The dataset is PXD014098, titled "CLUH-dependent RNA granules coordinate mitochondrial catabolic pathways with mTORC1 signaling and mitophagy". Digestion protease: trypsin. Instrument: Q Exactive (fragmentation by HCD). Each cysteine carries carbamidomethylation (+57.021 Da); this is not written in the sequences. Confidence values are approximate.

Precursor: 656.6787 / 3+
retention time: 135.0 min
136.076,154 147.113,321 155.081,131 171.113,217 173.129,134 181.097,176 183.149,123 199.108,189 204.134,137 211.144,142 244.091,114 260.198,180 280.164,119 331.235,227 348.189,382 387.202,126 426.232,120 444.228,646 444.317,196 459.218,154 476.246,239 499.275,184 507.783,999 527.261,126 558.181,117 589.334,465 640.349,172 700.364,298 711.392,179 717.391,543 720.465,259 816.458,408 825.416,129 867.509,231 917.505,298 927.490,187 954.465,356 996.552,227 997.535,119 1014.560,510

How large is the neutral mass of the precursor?
1967.014 Da, i.e. (m/z − 1.00728) × 3.

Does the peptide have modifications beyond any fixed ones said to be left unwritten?
No modifications to list.

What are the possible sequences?
GPVCLLAGGEPTVQLQGSGK
Reliability: 0.99

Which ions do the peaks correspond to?
147.11 → y1
155.08 → b2
171.11 → internal PT-28
181.10 → internal PT-18
199.11 → internal PT
204.13 → y2
244.09 → internal GGE
348.19 → y4
426.23 → internal PTVQ
459.22 → y5-17
476.25 → y5
499.28 → y10-17^2
507.78 → y10^2
527.26 → b5
589.33 → y6
640.35 → b6
700.36 → y7-17
711.39 → b7
717.39 → y7
816.46 → y8
917.51 → y9
954.47 → b10
996.55 → y10-18
997.54 → y10-17
1014.56 → y10

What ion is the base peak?
m/z: 507.783 | Ion: y10^2 | Description: the last 10 residues (PTVQLQGSGK), charge 2+